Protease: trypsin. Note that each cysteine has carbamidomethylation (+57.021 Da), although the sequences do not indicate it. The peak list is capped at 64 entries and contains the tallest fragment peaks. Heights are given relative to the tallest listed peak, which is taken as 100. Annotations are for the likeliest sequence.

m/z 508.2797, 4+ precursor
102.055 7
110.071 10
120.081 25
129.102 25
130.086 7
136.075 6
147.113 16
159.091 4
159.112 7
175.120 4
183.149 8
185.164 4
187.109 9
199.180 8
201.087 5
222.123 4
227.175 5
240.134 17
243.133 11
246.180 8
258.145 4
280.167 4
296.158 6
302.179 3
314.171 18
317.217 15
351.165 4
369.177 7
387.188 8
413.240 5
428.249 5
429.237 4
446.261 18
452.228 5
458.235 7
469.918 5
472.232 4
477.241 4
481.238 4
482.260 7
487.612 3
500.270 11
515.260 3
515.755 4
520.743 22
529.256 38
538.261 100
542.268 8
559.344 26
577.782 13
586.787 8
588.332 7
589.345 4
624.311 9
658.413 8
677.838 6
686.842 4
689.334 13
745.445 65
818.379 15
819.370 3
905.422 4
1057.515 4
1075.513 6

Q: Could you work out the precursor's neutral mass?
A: 2029.090 Da = 4 × (m/z − 1.00728).

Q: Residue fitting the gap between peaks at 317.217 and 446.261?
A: A gap of 129.044 fits glutamate (E), residue mass 129.043.

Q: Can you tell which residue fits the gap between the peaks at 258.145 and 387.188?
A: A difference of 129.043 is observed; it matches glutamate (E), residue mass 129.043.

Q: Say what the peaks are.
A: y1 147.113, y2 246.180, y3 317.217, y3^2+ 159.112, y4 446.261, y5 559.344, y6 658.413, y7 745.445, b2 258.145, b3 387.188, b8^2+ 481.238, b9 1075.513, b9^2+ 538.261, b10^2+ 586.787, b12^2+ 686.842, b12^3+ 458.235, y1-H2O 129.102, y1-NH3 130.086, y4-H2O 428.249, y4-NH3 429.237, b2-H2O 240.134, b3-H2O 369.177, b8-H2O^2+ 472.232, b9-H2O 1057.515, b9-H2O^2+ 529.256, b10-H2O^2+ 577.782, b12-H2O^2+ 677.838, a1 102.055, internal-SV 187.109, internal-EA 201.087, internal-LE 243.133, internal-LEA-H2O 296.158, internal-LEA 314.171, internal-VLEA 413.240, imm F 120.081

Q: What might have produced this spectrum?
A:
1. EKEFGDRVNPLSVLEAVK	99%

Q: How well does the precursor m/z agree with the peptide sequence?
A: Calculated m/z 508.2784 implies an error of +2.6 ppm.